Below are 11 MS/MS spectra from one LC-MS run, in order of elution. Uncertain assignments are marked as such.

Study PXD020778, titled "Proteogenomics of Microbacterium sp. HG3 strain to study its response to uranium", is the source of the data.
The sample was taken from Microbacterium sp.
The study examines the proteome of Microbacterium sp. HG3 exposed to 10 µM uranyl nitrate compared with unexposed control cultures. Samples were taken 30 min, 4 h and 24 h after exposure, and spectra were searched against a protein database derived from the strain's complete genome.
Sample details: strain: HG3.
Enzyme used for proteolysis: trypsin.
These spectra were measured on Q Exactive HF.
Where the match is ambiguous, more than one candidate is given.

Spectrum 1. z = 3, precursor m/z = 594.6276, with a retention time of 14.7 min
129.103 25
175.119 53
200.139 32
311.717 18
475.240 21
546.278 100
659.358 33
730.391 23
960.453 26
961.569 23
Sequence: KDDRGHLDDAIAHYR [0.90]
Modifications: none
Residues the ladder does not order: K1-L7, H13-Y14
Interpreted peaks: 175.119 [y1]; 475.240 [y3]; 546.278 [y4]; 659.358 [y5]; 730.391 [y6]; 960.453 [y8]

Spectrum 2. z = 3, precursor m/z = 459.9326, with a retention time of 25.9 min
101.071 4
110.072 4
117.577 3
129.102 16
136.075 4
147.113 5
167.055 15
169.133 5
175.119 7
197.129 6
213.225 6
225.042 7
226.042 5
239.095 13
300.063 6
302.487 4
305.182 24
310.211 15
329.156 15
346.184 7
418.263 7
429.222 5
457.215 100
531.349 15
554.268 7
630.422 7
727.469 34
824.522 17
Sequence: GRDQPPPVLIGTK [0.99]
Modifications: none
Residues the ladder does not order: G1-D3, G11-T12
Interpreted peaks: 101.071 [immonium Q]; 129.102 [y1-H2O]; 147.113 [y1]; 169.133 [int(PV-CO)]; 197.129 [int(PV)]; 305.182 [y3]; 310.211 [int(PVL)]; 329.156 [b3]; 418.263 [y4]; 429.222 [a4]; 457.215 [b4]; 531.349 [y5]; 554.268 [b5]; 630.422 [y6]; 727.469 [y7]; 824.522 [y8]

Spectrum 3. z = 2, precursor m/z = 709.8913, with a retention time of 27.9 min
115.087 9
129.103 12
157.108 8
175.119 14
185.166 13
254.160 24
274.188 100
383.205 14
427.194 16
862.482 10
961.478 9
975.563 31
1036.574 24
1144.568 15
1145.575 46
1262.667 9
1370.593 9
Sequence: RPEPSPVVLPGRD [0.90]
Modifications: none
Residues the ladder does not order: P4-V8, P10-D13
Interpreted peaks: 254.160 [b2]; 383.205 [b3]; 427.194 [y4-NH3]; 862.482 [b8]; 975.563 [b9]; 1036.574 [y10]; 1262.667 [y12]

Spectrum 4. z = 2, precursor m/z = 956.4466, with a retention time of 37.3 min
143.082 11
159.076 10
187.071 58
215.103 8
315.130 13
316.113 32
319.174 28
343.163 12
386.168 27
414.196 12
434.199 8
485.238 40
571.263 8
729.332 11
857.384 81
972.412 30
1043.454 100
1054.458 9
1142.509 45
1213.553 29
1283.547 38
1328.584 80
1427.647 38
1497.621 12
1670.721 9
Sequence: AAVDGAVDAVADGASAHDSGR [0.99]
Modifications: none
Residues the ladder does not order: D4-G5, G13-A14, S15-A16, S19-R21
Interpreted peaks: 143.082 [b2]; 159.076 [int(AS)]; 187.071 [int(DA)]; 215.103 [int(VD)]; 315.130 [int(ADGA)]; 319.174 [y3]; 343.163 [int(AVDG)]; 414.196 [b5]; 434.199 [y4]; 485.238 [b6]; 571.263 [y5]; 729.332 [y7]; 857.384 [y9]; 972.412 [y10]; 1043.454 [y11]; 1142.509 [y12]; 1213.553 [y13]; 1328.584 [y14]; 1427.647 [y15]; 1670.721 [y18]

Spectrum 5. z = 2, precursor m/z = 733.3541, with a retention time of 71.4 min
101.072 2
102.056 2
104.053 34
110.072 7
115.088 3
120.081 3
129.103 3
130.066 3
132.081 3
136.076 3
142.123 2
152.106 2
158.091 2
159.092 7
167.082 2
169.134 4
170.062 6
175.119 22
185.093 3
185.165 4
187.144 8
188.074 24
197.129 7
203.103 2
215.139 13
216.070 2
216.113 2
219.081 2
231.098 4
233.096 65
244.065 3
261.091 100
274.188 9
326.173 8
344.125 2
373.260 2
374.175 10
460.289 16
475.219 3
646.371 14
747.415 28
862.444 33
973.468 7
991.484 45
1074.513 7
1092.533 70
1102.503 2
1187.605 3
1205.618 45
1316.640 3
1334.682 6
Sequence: MELTEDTWSVVR [0.99]
Modifications: none
From protein: Transcription termination/antitermination protein NusG (nusG, A0AAJ5SHC6)
Position in protein: 222-233
Residues the ladder does not order: M1-E2
Interpreted peaks: 102.056 [immonium E]; 104.053 [immonium M]; 158.091 [y1-NH3]; 159.092 [immonium W]; 175.119 [y1]; 187.144 [int(LT-CO)]; 197.129 [int(LT-H2O)]; 203.103 [int(TE-CO)]; 215.139 [int(LT)]; 231.098 [int(TE)]; 233.096 [a2]; 261.091 [b2]; 274.188 [y2]; 373.260 [y3]; 374.175 [b3]; 460.289 [y4]; 475.219 [b4]; 646.371 [y5]; 747.415 [y6]; 862.444 [y7]; 973.468 [y8-H2O]; 991.484 [y8]; 1074.513 [y9-H2O]; 1092.533 [y9]; 1187.605 [y10-H2O]; 1205.618 [y10]; 1316.640 [y11-H2O]

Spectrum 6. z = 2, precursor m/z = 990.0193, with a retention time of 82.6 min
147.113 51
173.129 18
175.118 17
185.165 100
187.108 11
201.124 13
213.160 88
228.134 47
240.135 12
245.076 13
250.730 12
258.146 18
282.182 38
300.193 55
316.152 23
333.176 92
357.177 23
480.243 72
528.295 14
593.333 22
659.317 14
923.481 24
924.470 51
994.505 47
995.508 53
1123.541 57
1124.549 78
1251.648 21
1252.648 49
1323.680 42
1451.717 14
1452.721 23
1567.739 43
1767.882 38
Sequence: IVSLDEAKEAGAMALFGEK [0.90]
Modifications: none
From protein: Alanine--tRNA ligase (alaS, A0AAD3X4U3)
Position in protein: 637-655
Residues the ladder does not order: I1-V2, L4-D5, E6-A7, G11-A14, G17-E18
Interpreted peaks: 147.113 [y1]; 173.129 [int(SL-CO)]; 185.165 [a2]; 187.108 [int(VS)]; 201.124 [int(SL)]; 213.160 [b2]; 245.076 [int(DE)]; 258.146 [y2-H2O]; 282.182 [b3-H2O]; 300.193 [b3]; 316.152 [y3-NH3]; 333.176 [y3]; 480.243 [y4]; 528.295 [b5]; 593.333 [y5]; 923.481 [y9]; 924.470 [y18-H2O++]; 994.505 [y10]; 995.508 [y10 13C]; 1123.541 [y11]; 1124.549 [y11 13C]; 1251.648 [y12]; 1451.717 [y14]; 1452.721 [y14 13C]

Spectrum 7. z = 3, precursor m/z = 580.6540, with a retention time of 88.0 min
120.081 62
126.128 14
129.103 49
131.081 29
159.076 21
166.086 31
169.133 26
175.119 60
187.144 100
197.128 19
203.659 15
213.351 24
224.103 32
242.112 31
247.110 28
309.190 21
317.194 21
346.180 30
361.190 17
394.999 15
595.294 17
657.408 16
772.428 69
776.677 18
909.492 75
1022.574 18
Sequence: GTTIVM[+15.9949]VLHDLNLAAR [0.90]
Modifications: oxidation on M6
Residues the ladder does not order: G1-T2, T3-V7, L11-L13
Interpreted peaks: 131.081 [a2]; 159.076 [b2]; 175.119 [y1]; 242.112 [b3-H2O]; 317.194 [y3]; 346.180 [int(VM[+15.9949]V)]; 657.408 [y6]; 772.428 [y7]; 909.492 [y8]; 1022.574 [y9]

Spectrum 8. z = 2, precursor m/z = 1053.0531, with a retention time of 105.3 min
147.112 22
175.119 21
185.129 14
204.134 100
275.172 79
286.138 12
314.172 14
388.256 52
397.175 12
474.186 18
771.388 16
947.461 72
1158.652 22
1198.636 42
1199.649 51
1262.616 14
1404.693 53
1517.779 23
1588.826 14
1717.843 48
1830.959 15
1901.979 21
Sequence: AFQSDRLEPFAAALAELAGK [0.90]
Modifications: none
From protein: ornithine aminotransferase (rocD, A0AAJ5VAC7)
Position in protein: 79-98
Residues the ladder does not order: A1-E8, P9-A11
Interpreted peaks: 147.112 [y1]; 185.129 [int(AL)]; 204.134 [y2]; 275.172 [y3]; 314.172 [int(LAE)]; 388.256 [y4]; 947.461 [b8]; 1158.652 [y12]; 1262.616 [b11]; 1404.693 [b13]; 1517.779 [b14]; 1588.826 [b15]; 1717.843 [b16]; 1830.959 [b17]; 1901.979 [b18]

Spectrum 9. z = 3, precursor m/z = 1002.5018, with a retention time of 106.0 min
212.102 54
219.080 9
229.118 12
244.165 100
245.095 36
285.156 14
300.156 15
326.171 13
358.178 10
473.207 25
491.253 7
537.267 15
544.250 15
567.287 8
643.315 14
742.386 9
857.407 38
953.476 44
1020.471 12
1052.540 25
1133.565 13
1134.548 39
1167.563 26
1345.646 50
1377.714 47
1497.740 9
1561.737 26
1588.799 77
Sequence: GVQPM[+15.9949]LDAVVDYLPNPLDVGSIEAHDPK [0.90]
Modifications: oxidation on M5
From protein: Elongation factor G (fusA, A0A4Y4B0X9)
Position in protein: 274-301
Residues the ladder does not order: G1-Q3, P4-L13, P14-N15, P16-L17, G20-E23, A24-D26, P27-K28
Interpreted peaks: 212.102 [int(PN)]; 229.118 [int(LD)]; 244.165 [y2]; 245.095 [int(PM[+15.9949])]; 285.156 [b3]; 300.156 [int(LDA)]; 326.171 [int(PLD)]; 358.178 [int(PM[+15.9949]L)]; 473.207 [int(PM[+15.9949]LD)]; 491.253 [int(VDYL)]; 537.267 [int(PNPLD)]; 567.287 [y5]; 643.315 [int(PM[+15.9949]LDAV)]; 953.476 [y9]; 1052.540 [y10]; 1167.563 [y11]; 1377.714 [y13]; 1497.740 [b14-NH3]; 1588.799 [y15]

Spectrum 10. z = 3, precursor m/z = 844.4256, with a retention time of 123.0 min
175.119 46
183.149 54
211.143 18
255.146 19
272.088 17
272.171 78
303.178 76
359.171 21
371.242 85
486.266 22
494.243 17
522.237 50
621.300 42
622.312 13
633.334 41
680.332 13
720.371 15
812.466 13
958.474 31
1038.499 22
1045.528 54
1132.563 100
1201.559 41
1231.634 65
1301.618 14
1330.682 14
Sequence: VAFSGFAPGFGYVVSSDPLFDVPR [0.90]
Modifications: none
Residues the ladder does not order: V1-A7, P8-G11, S16-L19
Interpreted peaks: 175.119 [y1]; 183.149 [int(PL-CO)]; 211.143 [int(PL)]; 255.146 [y2-NH3]; 272.171 [y2]; 359.171 [int(PGFG)]; 371.242 [y3]; 486.266 [y4]; 522.237 [int(PGFGY)]; 621.300 [int(PGFGYV)]; 633.334 [y5]; 680.332 [b7]; 1038.499 [b11]; 1045.528 [y9]; 1132.563 [y10]; 1201.559 [b12]; 1231.634 [y11]; 1330.682 [y12]

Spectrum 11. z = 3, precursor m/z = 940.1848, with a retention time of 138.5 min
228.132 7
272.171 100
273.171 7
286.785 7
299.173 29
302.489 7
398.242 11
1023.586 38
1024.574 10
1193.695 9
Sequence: GAVAVITDEAGAVIAESAGLPILVVDDPR [0.60] or another sequence or form [0.40]
Interpreted peaks: 228.132 [b3]; 272.171 [y2]; 299.173 [b4]; 398.242 [b5]; 1023.586 [y9]; 1193.695 [y11]